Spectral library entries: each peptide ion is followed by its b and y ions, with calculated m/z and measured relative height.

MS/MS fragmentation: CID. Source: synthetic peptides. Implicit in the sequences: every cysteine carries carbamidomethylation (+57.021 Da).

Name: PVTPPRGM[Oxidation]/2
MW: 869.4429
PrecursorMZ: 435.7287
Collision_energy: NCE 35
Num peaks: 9
197.128 38 b2
287.144 3 y5++
298.176 42 b3
337.668 12 y6++
395.229 2 b4
476.229 4 y4
573.281 70 y5
674.329 100 y6
773.397 2 y7

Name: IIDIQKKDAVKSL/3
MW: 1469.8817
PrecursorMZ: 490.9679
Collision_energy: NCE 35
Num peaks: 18
219.134 2 y2
227.175 7 b2
342.202 2 b3
347.229 2 y3
420.271 1 b7++
444.779 2 y8++
446.297 4 y4
455.286 3 b4
477.785 4 b8++
508.809 3 y9++
517.334 3 y5
565.351 14 y10++
583.345 1 b5
622.864 100 y11++
626.885 15 b11++
632.361 3 y6
670.401 11 b12++
679.406 43 y12++

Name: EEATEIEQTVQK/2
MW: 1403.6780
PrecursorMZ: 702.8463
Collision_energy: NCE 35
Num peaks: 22
259.092 4 b2
275.171 9 y2
330.130 4 b3
374.240 10 y3
431.177 3 b4
475.287 33 y4
538.285 8 y9++
560.220 8 b5
573.804 8 y10++
603.346 33 y5
638.325 3 y11++
673.304 15 b6
732.389 100 y6
802.346 7 b7
845.473 73 y7
930.405 10 b8
974.515 34 y8
1031.453 5 b9
1075.563 16 y9
1130.521 5 b10
1146.600 15 y10
1258.580 9 b11

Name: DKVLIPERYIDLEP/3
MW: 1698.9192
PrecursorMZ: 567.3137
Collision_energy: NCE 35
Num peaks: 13
333.713 45 b6++
358.197 5 y3
453.240 9 y7++
517.761 100 y8++
557.816 5 b9++
614.358 9 b10++
666.419 91 b6
671.872 5 b11++
679.372 27 y11++
728.414 9 b12++
749.372 5 y6
792.935 23 b13++
1034.515 41 y8

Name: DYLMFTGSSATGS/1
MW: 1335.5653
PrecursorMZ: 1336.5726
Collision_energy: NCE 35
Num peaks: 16
392.182 2 b3
523.222 4 b4
566.242 9 y7
667.289 23 y8
670.291 6 b5
771.338 16 b6
814.358 25 y9
828.360 17 b7
915.392 35 b8
945.398 21 y10
1002.424 22 b9
1058.482 14 y11
1073.461 41 b10
1174.509 100 b11
1221.546 3 y12
1231.530 49 b12

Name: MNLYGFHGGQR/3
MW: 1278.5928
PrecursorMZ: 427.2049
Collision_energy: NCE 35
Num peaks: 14
246.091 21 b2
277.643 3 y5++
351.178 3 y6++
359.175 8 b3
360.199 2 y3
379.688 44 y7++
417.220 6 y4
461.220 42 y8++
517.762 69 y9++
522.238 1 b4
554.279 3 y5
574.783 100 y10++
579.260 2 b5
758.369 1 y7

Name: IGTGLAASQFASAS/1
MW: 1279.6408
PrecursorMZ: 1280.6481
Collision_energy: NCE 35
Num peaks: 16
513.303 2 b6
584.340 4 b7
610.283 6 y6
671.372 6 b8
697.315 8 y7
768.352 12 y8
799.431 17 b9
839.389 13 y9
946.499 31 b10
952.473 4 y10
1009.495 6 y11
1017.536 40 b11
1104.568 29 b12
1110.543 8 y12
1167.564 4 y13
1175.605 100 b13

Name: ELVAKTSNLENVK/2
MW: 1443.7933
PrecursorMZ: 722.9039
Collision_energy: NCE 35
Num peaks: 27
243.134 9 b2
246.181 2 y2
342.202 11 b3
360.224 9 y3
413.239 8 b4
489.267 8 y4
516.788 13 y9++
541.334 6 b5
543.295 6 b10++
552.306 28 y10++
600.317 6 b11++
601.841 32 y11++
602.351 13 y5
642.382 11 b6
649.851 6 b12++
658.383 25 y12++
716.394 8 y6
803.426 34 y7
843.457 4 b8
904.473 100 y8
956.541 4 b9
1032.568 36 y9
1085.584 11 b10
1103.605 36 y10
1199.627 6 b11
1202.674 8 y11
1298.695 9 b12

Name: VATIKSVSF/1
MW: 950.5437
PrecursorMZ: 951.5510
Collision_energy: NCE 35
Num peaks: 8
385.245 9 b4
513.340 14 b5
567.314 25 y5
600.372 34 b6
680.398 12 y6
699.440 100 b7
781.445 12 y7
786.472 77 b8